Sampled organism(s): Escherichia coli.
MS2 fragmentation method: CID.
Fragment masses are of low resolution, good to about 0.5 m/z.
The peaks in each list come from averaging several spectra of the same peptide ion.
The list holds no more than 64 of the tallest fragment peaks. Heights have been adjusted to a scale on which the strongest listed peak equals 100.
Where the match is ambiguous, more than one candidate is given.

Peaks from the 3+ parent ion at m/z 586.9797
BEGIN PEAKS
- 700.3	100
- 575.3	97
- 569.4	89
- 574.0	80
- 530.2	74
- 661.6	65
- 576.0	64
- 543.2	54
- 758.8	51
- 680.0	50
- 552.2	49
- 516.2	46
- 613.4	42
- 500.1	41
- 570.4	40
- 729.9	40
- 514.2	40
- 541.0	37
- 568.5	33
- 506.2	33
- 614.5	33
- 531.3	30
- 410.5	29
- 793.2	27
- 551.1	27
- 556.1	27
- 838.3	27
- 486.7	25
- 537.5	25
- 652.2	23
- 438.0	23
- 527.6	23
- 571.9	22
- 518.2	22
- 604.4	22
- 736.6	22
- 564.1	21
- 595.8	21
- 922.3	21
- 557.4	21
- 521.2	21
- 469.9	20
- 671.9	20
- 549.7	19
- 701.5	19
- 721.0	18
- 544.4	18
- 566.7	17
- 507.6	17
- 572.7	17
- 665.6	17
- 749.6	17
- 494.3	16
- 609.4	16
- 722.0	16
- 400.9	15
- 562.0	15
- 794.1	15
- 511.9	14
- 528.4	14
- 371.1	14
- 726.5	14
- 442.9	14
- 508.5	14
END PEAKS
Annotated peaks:
b5: 438.0
y4: 514.2
b10(2+): 530.2
b6: 552.2
b11(2+): 574.0
y10(2+): 604.4
y5: 613.4
y11(2+): 661.6
b13(2+): 680.0
y6: 700.3
y12(2+): 729.9
y13(2+): 758.8
b8: 793.2
b8 isotope: 794.1
b9: 922.3
Hits:
1) GGEGHNLQEHSVILIR	99%
PTMs: none | Theoretical neutral mass: 1757.9173 Da | Explained intensity: 35% | Protein match: Small ribosomal subunit protein uS12 (rpsL, P0A7S3) | Protein positions: 68-83 | Residues whose order the peaks leave open: G1-E3, L7-Q8, L14-R16